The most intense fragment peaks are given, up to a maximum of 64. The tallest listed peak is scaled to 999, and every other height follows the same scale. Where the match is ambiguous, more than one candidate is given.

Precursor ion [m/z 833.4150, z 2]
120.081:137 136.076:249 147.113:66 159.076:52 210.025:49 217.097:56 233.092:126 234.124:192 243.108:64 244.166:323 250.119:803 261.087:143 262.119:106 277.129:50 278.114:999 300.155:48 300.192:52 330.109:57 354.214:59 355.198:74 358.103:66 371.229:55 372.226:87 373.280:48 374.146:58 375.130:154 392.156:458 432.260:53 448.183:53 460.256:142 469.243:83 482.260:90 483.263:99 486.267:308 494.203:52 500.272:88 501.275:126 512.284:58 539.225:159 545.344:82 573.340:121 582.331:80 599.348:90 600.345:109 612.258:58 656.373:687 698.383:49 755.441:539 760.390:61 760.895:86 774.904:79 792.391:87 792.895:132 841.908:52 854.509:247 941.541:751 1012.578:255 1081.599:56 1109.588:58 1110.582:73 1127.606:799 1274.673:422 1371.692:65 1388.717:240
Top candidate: NYNFN(deam)ASVVGINQPK - 0.99
Modified residues: deamidation on N5 | Elemental formula: C74H112N20O24 | Monoisotopic mass: 1664.8158 Da | Matched intensity: 79% | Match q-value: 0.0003 | Taxon: Synechocystis sp. | Stretches of unproven order: N1-Y2
Peak assignments: 278.114 (b2) | 250.119 (a2) | 1127.606 (y11) | 941.541 (y9) | 656.373 (y6) | 755.441 (y7) | 392.156 (b3) | 1274.673 (y12) | 244.166 (y2) | 486.267 (y4) | 1012.578 (y10) | 136.076 (immonium Y) | 854.509 (y8) | 1388.717 (y13) | 234.124 (internal-NF-CO) | 539.225 (b4) | 375.130 (b3-NH3) | 261.087 (b2-NH3) | 120.081 (immonium F) | 262.119 (internal-NF) | 599.348 (y5) | 372.226 (y3) | 469.243 (y4-NH3) | 355.198 (y3-NH3) | 1110.582 (y11-NH3) | 147.113 (y1) | 1371.692 (y13-NH3) | 243.108 (internal-NQ) | 354.214 (y3-H2O) | 1109.588 (y11-H2O) | 374.146 (b3-H2O) | 448.183 (internal-NFN(deam)A) | 159.076 (internal-AS)

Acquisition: This one is from Synechocystis sp. PCC 6803 substr. GT-I. Conditions of this sample: strain: PCC 6803 substrain GT-I; material: cells; medium: BG-11; setting: turbidostat photobioreactor, artificial day-night light regime, 7% CO2. The digest was prepared with trypsin. The instrument was Q Exactive HF, and the fragmentation method was HCD.